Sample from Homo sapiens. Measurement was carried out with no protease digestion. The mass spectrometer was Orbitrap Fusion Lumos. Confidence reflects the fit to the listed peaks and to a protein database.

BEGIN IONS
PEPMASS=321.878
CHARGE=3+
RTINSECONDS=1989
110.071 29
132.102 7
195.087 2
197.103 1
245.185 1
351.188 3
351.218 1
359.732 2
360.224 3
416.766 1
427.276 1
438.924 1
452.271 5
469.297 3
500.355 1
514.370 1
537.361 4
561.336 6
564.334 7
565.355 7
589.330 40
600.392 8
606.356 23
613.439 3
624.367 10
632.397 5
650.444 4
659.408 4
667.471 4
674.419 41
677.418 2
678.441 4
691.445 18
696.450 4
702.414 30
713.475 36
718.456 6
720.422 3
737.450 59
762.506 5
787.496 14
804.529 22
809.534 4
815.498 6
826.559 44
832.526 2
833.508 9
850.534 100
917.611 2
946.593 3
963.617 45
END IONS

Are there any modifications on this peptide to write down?
No modification to report.

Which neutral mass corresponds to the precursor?
962.612 Da, from (m/z − 1.00728) × 3.

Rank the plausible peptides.
HGRVRLLL, 99%

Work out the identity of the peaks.
110.071 -> imm. H | 132.102 -> y_1 | 195.087 -> b_2 | 245.185 -> y_2 | 351.188 -> b_3 | 351.218 -> b_6-H2O++ | 360.224 -> b_6++ | 416.766 -> b_7++ | 469.297 -> int(GRVR) | 514.370 -> y_4 | 589.330 -> b_5-NH3 | 606.356 -> b_5 | 613.439 -> y_5 | 702.414 -> b_6-NH3 | 804.529 -> a_7 | 809.534 -> y_7-NH3 | 815.498 -> b_7-NH3 | 826.559 -> y_7 | 832.526 -> b_7 | 963.617 -> precursor

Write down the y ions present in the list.
y1, y2, y4, y5 and y7.

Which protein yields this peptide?
Small ribosomal subunit protein eS6 (RPS6, P62753), residues 70 to 77.

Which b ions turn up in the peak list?
b2, b3, b5, b6 and b7.